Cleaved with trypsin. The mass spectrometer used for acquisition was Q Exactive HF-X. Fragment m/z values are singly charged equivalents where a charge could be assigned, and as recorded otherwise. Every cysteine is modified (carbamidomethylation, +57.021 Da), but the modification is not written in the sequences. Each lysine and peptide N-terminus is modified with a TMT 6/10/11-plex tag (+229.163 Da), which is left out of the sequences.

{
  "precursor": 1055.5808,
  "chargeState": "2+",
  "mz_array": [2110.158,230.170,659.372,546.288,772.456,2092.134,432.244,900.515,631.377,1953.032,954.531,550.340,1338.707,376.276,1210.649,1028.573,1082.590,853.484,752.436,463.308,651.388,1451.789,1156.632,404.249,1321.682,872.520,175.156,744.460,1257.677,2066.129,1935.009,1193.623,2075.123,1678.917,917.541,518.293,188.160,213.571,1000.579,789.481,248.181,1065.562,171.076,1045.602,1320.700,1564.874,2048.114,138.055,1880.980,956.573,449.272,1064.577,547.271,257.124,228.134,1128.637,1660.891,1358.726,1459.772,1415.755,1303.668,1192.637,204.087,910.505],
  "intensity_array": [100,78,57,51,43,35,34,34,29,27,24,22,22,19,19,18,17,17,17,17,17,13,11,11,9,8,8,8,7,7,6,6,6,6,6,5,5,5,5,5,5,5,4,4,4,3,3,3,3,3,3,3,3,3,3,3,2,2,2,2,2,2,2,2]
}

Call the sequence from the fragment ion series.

The precursor ion (m/z 1055.5808, charge 2+) has a neutral mass of 2109.147 Da.

y series (read from the C-terminus; start 19.018, water plus a proton):
y1 376.276: +357.258 = K(+229.16)
y2 463.308: +87.032 = S
y3 550.340: +87.032 = S
y4 651.388: +101.048 = T
y5 752.436: +101.048 = T
y6 853.484: +101.048 = T
y7 954.531: +101.047 = T
y8 1082.590: +128.059 = Q
y9 1210.649: +128.059 = Q
y10 1338.707: +128.058 = Q
y11 1451.789: +113.082 = L/I
y12 1564.874: +113.085 = L/I
y13 1678.917: +114.043 = N
From the last y ion to the intact peptide (MH+): 431.24 = a gap that could be A + M, or D + S, after taking off the terminal +229.16

Take a proton (1.007) as the start and read the b series from the N-terminus:
b ion 432.244: +431.237 = a gap that could be A + M, or D + S, after taking off the terminal +229.16
b ion 546.288: +114.044 = N
b ion 659.372: +113.084 = L/I
b ion 772.456: +113.084 = L/I
b ion 900.515: +128.059 = Q
b ion 1028.573: +128.058 = Q
b ion 1156.632: +128.059 = Q
b ion 1257.677: +101.045 = T
b ion 1358.726: +101.049 = T
b ion 1459.772: +101.046 = T

These singly charged ions give only part of the sequence: (431.237 Da)NLLQQQTTTTSSK. Mass does not tell L from I, so L stands for either.

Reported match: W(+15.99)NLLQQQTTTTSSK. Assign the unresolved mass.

(+229.16)-W(+15.99) accounts for the 431.237 gap (calc. 431.237).
Calculated mass 2109.147 Da; observed 2109.147 Da.

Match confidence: 90%
Labelled peaks:
int. NL 228.13
cleaved tag 230.17
int. QQ 257.12
y1 376.28
a1 404.25
b1 432.24
y2 463.31
a2 518.29
b2 546.29
y3 550.34
a3 631.38
y4 651.39
b3 659.37
a4 744.46
y5 752.44
b4 772.46
y6 853.48
a5 872.52
b5 900.52
y7 954.53
a6 1000.58
b6 1028.57
y8-H2O 1064.58
y8-NH3 1065.56
y8 1082.59
a7 1128.64
b7 1156.63
y9-H2O 1192.64
y9-NH3 1193.62
y9 1210.65
b8 1257.68
y10-H2O 1320.70
y10-NH3 1321.68
y10 1338.71
b9 1358.73
y11 1451.79
b10 1459.77
y12 1564.87
y13 1678.92
precursor 2110.16